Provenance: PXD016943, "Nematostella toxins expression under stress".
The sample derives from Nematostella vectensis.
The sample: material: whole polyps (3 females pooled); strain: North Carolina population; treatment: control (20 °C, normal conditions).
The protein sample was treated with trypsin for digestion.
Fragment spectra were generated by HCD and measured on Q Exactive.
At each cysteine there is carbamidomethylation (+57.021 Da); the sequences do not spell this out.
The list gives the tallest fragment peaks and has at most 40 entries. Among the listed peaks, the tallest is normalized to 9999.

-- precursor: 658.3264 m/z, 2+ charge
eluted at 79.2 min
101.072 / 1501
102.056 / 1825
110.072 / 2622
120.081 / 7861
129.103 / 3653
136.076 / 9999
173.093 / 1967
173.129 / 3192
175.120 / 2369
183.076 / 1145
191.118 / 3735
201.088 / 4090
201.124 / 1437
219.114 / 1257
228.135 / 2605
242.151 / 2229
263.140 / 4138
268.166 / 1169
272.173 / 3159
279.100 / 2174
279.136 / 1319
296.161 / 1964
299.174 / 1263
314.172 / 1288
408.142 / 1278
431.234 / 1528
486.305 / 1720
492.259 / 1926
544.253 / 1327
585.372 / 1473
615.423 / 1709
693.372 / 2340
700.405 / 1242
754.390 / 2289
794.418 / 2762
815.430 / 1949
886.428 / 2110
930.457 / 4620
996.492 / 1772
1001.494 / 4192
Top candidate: VGYGGQPIHGSPF
Confidence: about even, 60%
Other candidates: none in contention
Observed mass: 1314.638 Da
Identified fragments: 101.072 [Imm-Q] | 110.072 [Imm-H] | 120.081 [Imm-F] | 129.103 [a2] | 136.076 [Imm-Y] | 263.140 [y2] | 492.259 [internal-PIHGS] | 544.253 [y5] | 754.390 [y7] | 996.492 [y10]